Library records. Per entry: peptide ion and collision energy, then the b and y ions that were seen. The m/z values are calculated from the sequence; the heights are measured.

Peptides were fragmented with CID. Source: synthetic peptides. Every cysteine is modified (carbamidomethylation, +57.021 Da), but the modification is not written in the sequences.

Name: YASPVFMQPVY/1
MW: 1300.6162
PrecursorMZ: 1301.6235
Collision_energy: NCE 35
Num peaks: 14
378.202 4 y3
506.261 12 y4
518.261 3 b5
637.301 5 y5
665.329 7 b6
784.370 10 y6
796.370 13 b7
883.438 1 y7
924.428 100 b8
980.491 31 y8
1021.481 4 b9
1067.523 19 y9
1120.550 36 b10
1138.560 1 y10

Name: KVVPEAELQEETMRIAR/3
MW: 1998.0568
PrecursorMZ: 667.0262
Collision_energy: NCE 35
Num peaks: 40
228.171 1 b2
246.156 1 y2
258.174 1 y4++
277.171 1 b5++
327.239 4 b3
359.240 1 y3
374.218 1 y6++
377.211 1 b7++
424.292 1 b4
433.753 1 b8++
438.740 1 y7++
503.261 1 y8++
515.341 1 y4
553.334 1 b5
562.303 1 b10++
567.290 1 y9++
623.832 3 y10++
624.372 3 b6
626.825 2 b11++
646.382 5 y5
677.348 1 b12++
688.354 1 y11++
723.872 4 y12++
747.429 1 y6
753.414 2 b7
788.393 3 y13++
820.919 1 b14++
836.920 100 y14++
866.498 1 b8
876.472 1 y7
877.461 1 b15++
886.454 40 y15++
912.980 2 b16++
935.988 38 y16++
994.557 1 b9
1005.515 1 y8
1123.599 1 b10
1133.573 1 y9
1246.657 1 y10
1252.642 1 b11

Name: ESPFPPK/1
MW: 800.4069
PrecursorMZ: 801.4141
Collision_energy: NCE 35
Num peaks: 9
244.166 7 y2
314.135 10 b3
341.218 9 y3
461.203 5 b4
488.287 10 y4
558.256 100 b5
585.340 9 y5
655.309 36 b6
672.372 23 y6

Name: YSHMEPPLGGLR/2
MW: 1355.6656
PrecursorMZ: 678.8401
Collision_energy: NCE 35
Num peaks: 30
251.103 1 b2
288.203 1 y2
306.695 1 y6++
345.224 1 y3
355.221 1 y7++
373.152 1 b6++
388.162 12 b3
402.246 2 y4
421.679 1 b7++
478.221 1 b8++
485.263 2 y9++
515.330 1 y5
519.202 10 b4
535.242 1 b10++
553.792 82 y10++
591.784 1 b11++
597.308 7 y11++
612.383 4 y6
648.245 55 b5
709.436 100 y7
745.297 1 b6
838.478 34 y8
842.350 1 b7
955.434 1 b8
969.519 27 y9
1012.456 1 b9
1069.477 1 b10
1106.578 1 y10
1182.561 1 b11
1193.609 1 y11

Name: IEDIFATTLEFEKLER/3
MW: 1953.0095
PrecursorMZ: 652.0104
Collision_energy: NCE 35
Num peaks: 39
175.119 1 y1
209.126 1 y3++
243.134 7 b2
273.174 1 y4++
304.162 1 y2
358.161 8 b3
411.229 1 y6++
417.246 1 y3
471.245 4 b4
532.293 1 y8++
545.341 1 y4
582.817 2 y9++
618.313 3 b5
633.340 14 y10++
668.859 14 y11++
674.383 1 y5
689.350 1 b6
742.393 44 y12++
769.393 1 b13++
790.398 1 b7
798.935 13 y13++
821.452 1 y6
825.935 1 b14++
856.449 100 y14++
890.456 1 b15++
891.446 1 b8
920.970 19 y15++
950.494 1 y7
1004.530 1 b9
1063.578 1 y8
1133.573 1 b10
1164.626 1 y9
1265.674 1 y10
1280.641 1 b11
1336.711 1 y11
1409.683 1 b12
1483.779 1 y12
1537.778 1 b13
1596.863 1 y13

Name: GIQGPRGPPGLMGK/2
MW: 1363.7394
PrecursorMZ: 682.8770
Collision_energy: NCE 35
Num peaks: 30
204.134 8 y2
299.171 6 b3
335.175 20 y3
350.197 3 y7++
356.193 6 b4
382.214 5 b8++
448.259 6 y4
453.246 6 b5
459.251 9 b10++
505.280 8 y5
505.284 8 y10++
515.793 14 b11++
533.795 17 y11++
581.313 12 b12++
597.824 26 y12++
602.333 16 y6
609.347 28 b6
654.366 100 y13++
666.368 45 b7
699.386 11 y7
756.407 6 y8
763.421 11 b8
860.474 7 b9
917.495 14 b10
1009.561 10 y10
1030.579 37 b11
1066.583 18 y11
1161.620 31 b12
1194.641 2 y12
1218.641 18 b13

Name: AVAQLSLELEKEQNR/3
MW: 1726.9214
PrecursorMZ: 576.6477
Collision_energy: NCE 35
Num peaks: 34
171.113 3 b2
175.119 1 y1
242.150 2 b3
273.635 1 y4++
289.162 1 y2
337.683 1 y5++
370.208 2 b4
402.204 1 y6++
417.220 1 y3
458.746 2 y7++
483.293 5 b5
523.267 2 y8++
546.263 1 y4
579.809 1 y9++
591.840 1 b11++
623.325 20 y10++
656.361 1 b12++
674.358 1 y5
679.867 21 y11++
683.409 1 b7
720.391 1 b13++
743.897 15 y12++
777.412 1 b14++
779.415 100 y13++
803.401 1 y6
812.451 1 b8
916.485 1 y7
925.535 1 b9
1045.527 1 y8
1054.578 1 b10
1158.611 1 y9
1182.673 1 b11
1311.715 1 b12
1358.727 1 y11

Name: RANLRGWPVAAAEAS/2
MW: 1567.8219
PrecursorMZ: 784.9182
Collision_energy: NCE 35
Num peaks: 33
228.146 1 b2
306.130 1 y3
342.188 1 b3
377.167 1 y4
448.204 1 y5
455.272 3 b4
476.267 1 b8++
519.241 1 y6
525.801 6 b9++
596.839 9 b11++
611.374 6 b5
614.328 1 y12++
618.309 10 y7
632.357 12 b12++
668.395 2 b6
671.349 2 y13++
696.878 100 b13++
706.868 1 y14++
715.362 6 y8
732.397 37 b14++
854.474 4 b7
901.441 1 y9
951.527 1 b8
958.463 1 y10
1050.596 1 b9
1114.564 1 y11
1121.633 1 b10
1192.670 1 b11
1227.648 1 y12
1263.707 1 b12
1341.691 1 y13
1392.750 1 b13
1412.728 3 y14

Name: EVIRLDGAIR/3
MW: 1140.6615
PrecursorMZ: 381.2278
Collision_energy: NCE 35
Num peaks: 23
144.605 1 y2++
175.119 8 y1
180.124 1 y3++
229.118 11 b2
249.655 1 b4++
266.148 3 y5++
288.203 71 y2
306.197 1 b5++
322.690 4 y6++
342.202 1 b3
359.240 6 y3
392.222 100 b7++
400.741 74 y7++
416.262 70 y4
427.740 1 b8++
457.283 14 y8++
498.303 2 b4
506.817 1 y9++
531.289 12 y5
611.388 1 b5
644.373 2 y6
726.414 1 b6
783.436 1 b7

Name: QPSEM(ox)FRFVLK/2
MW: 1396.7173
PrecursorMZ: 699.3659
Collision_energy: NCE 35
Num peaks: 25
226.119 2 b2
260.197 16 y2
313.151 2 b3
359.265 4 y3
405.255 3 y6++
442.193 4 b4
506.334 5 y4
520.237 2 b8++
543.294 8 y8++
569.771 14 b9++
586.810 17 y9++
589.229 7 b5
626.313 100 b10++
635.337 44 y10++
662.435 16 y5
736.297 3 b6
809.503 7 y6
892.398 4 b7
956.539 7 y7
1039.467 3 b8
1085.581 2 y8
1138.535 10 b9
1172.613 7 y9
1251.619 10 b10
1269.666 2 y10

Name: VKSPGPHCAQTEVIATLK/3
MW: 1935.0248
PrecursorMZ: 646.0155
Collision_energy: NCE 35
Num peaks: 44
181.126 1 y3++
228.171 8 b2
235.142 1 b5++
260.197 1 y2
273.186 1 y5++
315.203 5 b3
322.721 1 y6++
352.198 1 b7++
361.245 2 y3
387.242 1 y7++
412.255 1 b4
432.213 3 b8++
432.282 3 y4
467.732 1 b9++
469.277 1 b5
501.795 1 y9++
531.761 4 b10++
537.314 1 y10++
545.366 4 y5
566.330 1 b6
582.285 5 b11++
617.329 4 y11++
696.340 3 b13++
703.389 3 b7
734.385 2 y13++
752.882 2 b14++
762.896 10 y14++
773.477 7 y7
788.401 1 b15++
811.422 55 y15++
838.925 3 b16++
854.938 100 y16++
863.419 1 b8
874.524 6 y8
895.467 5 b17++
918.985 1 y17++
934.456 1 b9
1002.583 2 y9
1062.515 1 b10
1073.620 2 y10
1163.563 1 b11
1233.651 1 y11
1467.762 1 y13
1524.784 1 y14

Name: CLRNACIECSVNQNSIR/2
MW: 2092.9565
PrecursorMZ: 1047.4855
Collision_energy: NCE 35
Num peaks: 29
489.278 14 y4
509.234 4 b8++
544.266 16 b4
589.249 12 b9++
615.303 14 b5
617.337 5 y5
632.765 4 b10++
660.322 4 y11++
731.379 36 y6
775.334 4 b6
830.448 17 y7
832.878 6 y14++
860.372 37 b14++
888.418 43 b7
910.928 2 y15++
917.480 48 y8
1017.460 100 b8
1077.511 94 y9
1177.491 19 b9
1206.553 40 y10
1319.637 37 y11
1363.592 33 b11
1477.635 31 b12
1479.668 50 y12
1550.705 37 y13
1605.693 13 b13
1664.748 29 y14
1806.768 4 b15
1919.852 26 b16